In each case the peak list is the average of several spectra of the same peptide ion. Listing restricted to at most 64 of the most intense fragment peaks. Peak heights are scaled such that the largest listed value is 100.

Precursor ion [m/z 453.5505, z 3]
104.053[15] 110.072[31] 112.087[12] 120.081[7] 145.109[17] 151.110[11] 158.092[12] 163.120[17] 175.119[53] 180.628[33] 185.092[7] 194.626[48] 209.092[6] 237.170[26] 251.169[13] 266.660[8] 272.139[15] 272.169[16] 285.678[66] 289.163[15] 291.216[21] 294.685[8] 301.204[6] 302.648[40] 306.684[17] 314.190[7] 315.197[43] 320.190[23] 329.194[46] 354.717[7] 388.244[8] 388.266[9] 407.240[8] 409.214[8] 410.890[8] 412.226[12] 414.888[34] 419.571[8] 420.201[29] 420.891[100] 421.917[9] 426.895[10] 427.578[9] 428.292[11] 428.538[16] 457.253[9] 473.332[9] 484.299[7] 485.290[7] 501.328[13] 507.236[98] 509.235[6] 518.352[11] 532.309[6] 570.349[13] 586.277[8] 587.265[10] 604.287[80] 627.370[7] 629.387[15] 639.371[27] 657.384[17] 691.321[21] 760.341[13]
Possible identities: {"(+144.10)-RSIS(+79.97)SPSMNR": "80%", "(+144.10)-RSISS(+79.97)PSMNR": "15%"}
Peak labels, taking the likeliest candidate:
104.053[15](immonium M) 110.072[31](?) 112.087[12](immonium R-NH3) 120.081[7](?) 145.109[17](cleaved tag) 151.110[11](b(1)^2) 158.092[12](y(1)-NH3) 163.120[17](?) 175.119[53](y(1)) 180.628[33](?) 185.092[7](int SP) 194.626[48](b(2)^2) 209.092[6](?) 237.170[26](?) 251.169[13](b(3)^2) 266.660[8](?) 272.139[15](y(2)-NH3) 272.169[16](?) 285.678[66](b(4)-H3PO4^2) 289.163[15](y(2)) 291.216[21](?) 294.685[8](?) 301.204[6](?) 302.648[40](y(5)^2) 306.684[17](?) 314.190[7](?) 315.197[43](?) 320.190[23](?) 329.194[46](b(5)-H3PO4^2) 354.717[7](?) 388.244[8](b(2)) 388.266[9](?) 407.240[8](?) 409.214[8](?) 410.890[8](?) 412.226[12](?) 414.888[34](?) 419.571[8](?) 420.201[29](y(3)) 420.891[100](prec-H3PO4^3) 421.917[9](?) 426.895[10](?) 427.578[9](?) 428.292[11](?) 428.538[16](?) 457.253[9](?) 473.332[9](a(3)) 484.299[7](b(3)-NH3) 485.290[7](?) 501.328[13](b(3)) 507.236[98](y(4)) 509.235[6](?) 518.352[11](?) 532.309[6](?) 570.349[13](b(4)-H3PO4) 586.277[8](y(5)-H2O) 587.265[10](y(5)-NH3) 604.287[80](y(5)) 627.370[7](?) 629.387[15](?) 639.371[27](?) 657.384[17](b(5)-H3PO4) 691.321[21](y(6)) 760.341[13](y(7)-H3PO4)

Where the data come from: The sample originates from Mus musculus. Fragmentation used: HCD.